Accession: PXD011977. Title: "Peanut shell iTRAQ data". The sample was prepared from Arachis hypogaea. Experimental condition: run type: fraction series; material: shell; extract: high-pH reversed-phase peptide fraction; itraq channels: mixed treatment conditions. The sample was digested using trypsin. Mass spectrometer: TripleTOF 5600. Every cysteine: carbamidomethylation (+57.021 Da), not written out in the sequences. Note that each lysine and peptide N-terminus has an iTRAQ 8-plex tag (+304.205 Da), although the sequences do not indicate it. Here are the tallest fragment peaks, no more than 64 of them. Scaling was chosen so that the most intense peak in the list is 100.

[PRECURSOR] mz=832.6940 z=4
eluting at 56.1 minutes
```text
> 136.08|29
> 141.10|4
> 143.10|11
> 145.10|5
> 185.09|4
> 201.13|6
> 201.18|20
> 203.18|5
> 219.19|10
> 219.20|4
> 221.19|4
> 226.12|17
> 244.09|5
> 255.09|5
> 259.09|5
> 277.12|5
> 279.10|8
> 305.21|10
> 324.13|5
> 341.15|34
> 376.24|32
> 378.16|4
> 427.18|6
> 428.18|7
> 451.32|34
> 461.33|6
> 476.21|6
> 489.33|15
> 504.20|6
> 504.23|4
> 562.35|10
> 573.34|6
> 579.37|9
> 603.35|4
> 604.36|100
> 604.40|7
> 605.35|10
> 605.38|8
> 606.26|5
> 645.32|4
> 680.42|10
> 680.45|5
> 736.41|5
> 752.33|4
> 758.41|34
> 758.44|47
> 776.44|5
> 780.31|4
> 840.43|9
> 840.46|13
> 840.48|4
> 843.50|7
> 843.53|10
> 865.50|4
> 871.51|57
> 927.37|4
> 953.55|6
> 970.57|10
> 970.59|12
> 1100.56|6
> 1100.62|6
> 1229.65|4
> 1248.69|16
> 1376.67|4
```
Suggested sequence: ALDPGLVYDISPQDYFEFLCTQK
Estimated confidence: almost certain, 99%
Modifications: only the fixed ones
Elemental formula: C139[13C]14H231N33[15N]2O45S
Calculated monoisotopic mass: 3326.6994 Da
Precursor mass error: +14.2 ppm
Matched intensity: 63%
Bonds covered: 14 of 22
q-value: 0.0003
Residues whose order the peaks leave open: P4-G5, Y8-D9, I10-F16
Fragment annotation: Y immonium at 136.08 | int(QD) at 244.09 | int(FE) at 277.12 | int(YD) at 279.10 | intact tag at 305.21 | int(PQD) at 341.15 | b1 at 376.24 | int(VYD) at 378.16 | int(SPQD) at 428.18 | y1 at 451.32 | a2 at 461.33 | b2 at 489.33 | y2-NH3 at 562.35 | y2 at 579.37 | b3 at 604.36 | int(PGLVYD) at 645.32 | y3 at 680.42 | b5 at 758.44 | y4 at 840.46 | b6 at 871.51 | y5 at 953.55 | b7 at 970.59 | y6 at 1100.62 | y7 at 1229.65 | b9 at 1248.69